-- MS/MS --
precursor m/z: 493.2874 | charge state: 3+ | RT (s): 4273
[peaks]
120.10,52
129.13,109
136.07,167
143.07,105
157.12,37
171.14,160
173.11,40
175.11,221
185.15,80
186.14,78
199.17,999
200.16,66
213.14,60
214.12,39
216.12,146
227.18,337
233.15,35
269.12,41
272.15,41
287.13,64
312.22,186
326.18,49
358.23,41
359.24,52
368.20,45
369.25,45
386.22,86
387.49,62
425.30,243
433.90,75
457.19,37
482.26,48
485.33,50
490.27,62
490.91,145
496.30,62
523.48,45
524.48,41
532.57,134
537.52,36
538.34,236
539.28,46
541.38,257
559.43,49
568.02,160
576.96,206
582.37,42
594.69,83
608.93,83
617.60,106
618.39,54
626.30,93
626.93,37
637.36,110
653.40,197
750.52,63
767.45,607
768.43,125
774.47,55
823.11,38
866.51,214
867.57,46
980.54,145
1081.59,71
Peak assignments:
y1 +R 175.11
y2 +H 312.22
y3 +L 425.30
y3++ 213.14
y4 +I 538.34
y5 +D 653.40
y6 +N 767.45
y7 +V 866.51
y7++ 433.90
y8 +N 980.54
y8++ 490.91
y9 +T 1081.59
y9++ 541.38
y10++ +A 576.96
y11++ +V 626.30
b2 +LI 227.18
b3 +V 326.18
y10-H2O++ 568.02
y11-H2O++ 617.60
a2 199.17
y4 isotope 539.28
y6 isotope 768.43
y7 isotope 867.57
Assignment: LIVATNVNDILHR
Confidence: very high, 99%
PTMs: none | Theoretical neutral mass: 1476.8413 Da | Mass error: -0.6 ppm | Bonds covered: 11 of 12 | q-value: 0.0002 | Stretches of unproven order: none

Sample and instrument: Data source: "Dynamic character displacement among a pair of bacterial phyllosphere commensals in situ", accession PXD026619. The study covers Rhizobium sp. Leaf68 and Sphingomonas sp. Leaf257. Two leaf commensal bacteria, Sphingomonas Leaf257 and Rhizobium Leaf68, were recovered from Arabidopsis phyllosphere after mono- or co-colonization and their proteomes compared. Growth on agar served as a reference to in planta conditions. The aim was to test whether co-occurrence shifts proteome allocation. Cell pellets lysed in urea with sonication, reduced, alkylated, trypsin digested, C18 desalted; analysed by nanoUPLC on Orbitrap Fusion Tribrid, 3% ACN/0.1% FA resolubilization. The proteins were cleaved with trypsin. These are HCD spectra acquired on Orbitrap Fusion. Fragment masses are of low resolution, good to about 0.5 m/z.